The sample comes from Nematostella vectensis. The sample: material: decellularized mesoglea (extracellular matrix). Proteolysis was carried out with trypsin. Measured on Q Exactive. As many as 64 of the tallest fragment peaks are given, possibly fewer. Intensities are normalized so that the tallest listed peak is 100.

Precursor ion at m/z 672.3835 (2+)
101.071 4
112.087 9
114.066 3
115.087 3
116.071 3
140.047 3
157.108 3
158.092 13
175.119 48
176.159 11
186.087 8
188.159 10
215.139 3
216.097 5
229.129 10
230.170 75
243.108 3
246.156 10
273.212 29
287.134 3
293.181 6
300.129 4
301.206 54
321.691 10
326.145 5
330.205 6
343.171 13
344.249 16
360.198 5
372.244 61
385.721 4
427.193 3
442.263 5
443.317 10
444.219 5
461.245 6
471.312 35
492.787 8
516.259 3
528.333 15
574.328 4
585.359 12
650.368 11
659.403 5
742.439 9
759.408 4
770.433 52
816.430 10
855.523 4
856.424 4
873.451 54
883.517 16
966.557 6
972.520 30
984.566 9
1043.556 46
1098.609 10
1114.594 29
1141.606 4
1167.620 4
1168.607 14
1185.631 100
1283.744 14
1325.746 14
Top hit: (+229.16)-AAVGGGQLTNAR [confident]
Modifications: a TMT 6/10/11-plex tag on the N-terminus
Molecular formula: C53[13C]4H99N18[15N]O18
Calculated monoisotopic mass: 1342.7520 Da
Protein: Uncharacterized protein (NEMVEDRAFT_v1g142064, A7T1P5)
Organism: Nematostella vectensis
Measured neutral mass: 1342.752 Da
Ion assignments: 101.071 Q immonium, 112.087 R-NH3 immonium, 157.108 y1-H2O, 158.092 y1-NH3, 175.119 y1, 186.087 internal GQ, 215.139 internal LT, 216.097 internal TN, 229.129 y2-NH3, 230.170 tag ion, 243.108 internal GGQ, 246.156 y2, 273.212 a1, 287.134 internal TNA, 300.129 internal GGGQ, 301.206 b1, 343.171 y3-NH3, 344.249 a2, 360.198 y3, 372.244 b2, 443.317 a3, 444.219 y4-NH3, 461.245 y4, 471.312 b3, 528.333 b4, 574.328 y5, 585.359 b5, 742.439 a7, 759.408 y7, 770.433 b7, 816.430 y8, 855.523 a8, 856.424 y9-NH3, 873.451 y9, 883.517 b8, 966.557 b9-H2O, 972.520 y10, 984.566 b9, 1043.556 y11, 1098.609 b10